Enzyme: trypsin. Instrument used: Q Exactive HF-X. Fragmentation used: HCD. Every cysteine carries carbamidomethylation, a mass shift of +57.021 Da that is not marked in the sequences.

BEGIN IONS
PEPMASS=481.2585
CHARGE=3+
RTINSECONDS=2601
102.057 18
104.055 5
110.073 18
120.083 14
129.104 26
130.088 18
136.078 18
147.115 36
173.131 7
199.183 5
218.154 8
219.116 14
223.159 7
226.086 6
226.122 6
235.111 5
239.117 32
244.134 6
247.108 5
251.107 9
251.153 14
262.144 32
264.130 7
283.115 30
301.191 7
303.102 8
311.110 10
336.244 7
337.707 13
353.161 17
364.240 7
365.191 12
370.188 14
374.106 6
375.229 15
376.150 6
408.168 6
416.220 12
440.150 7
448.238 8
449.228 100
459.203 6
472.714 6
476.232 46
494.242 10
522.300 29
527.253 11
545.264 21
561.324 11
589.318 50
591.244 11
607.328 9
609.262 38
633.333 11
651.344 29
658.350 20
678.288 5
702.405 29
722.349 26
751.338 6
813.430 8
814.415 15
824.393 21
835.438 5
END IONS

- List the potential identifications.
  1. ENIHIILEDM[Oxidation]AK (99%)

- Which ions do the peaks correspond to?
  147.12: y1+, 218.15: y2+, 365.19: y3+, 609.26: y5+, 722.35: y6+, 835.44: y7+, 494.24: b4+, 607.33: b5+, 129.10: y1-H2O+, 130.09: y1-NH3+, 301.19: y3-CH4SO+, 416.22: y4-CH4SO+, 545.26: y5-CH4SO+, 658.35: y6-CH4SO+, 353.16: y6-NH3++, 226.09: b2-H2O+, 476.23: b4-H2O+, 589.32: b5-H2O+, 702.41: b6-H2O+, 102.06: a1+, 364.24: internal IHI, 104.06: imm M, 110.07: imm H
Further peaks fit a co-eluting peptide: M[Oxidation]YEFLDK, 2+, precursor 481.23. Ions: 262.14: y2+, 311.11: b2+, 375.23: y3+, 522.30: y4+, 651.34: y5+, 814.42: y6+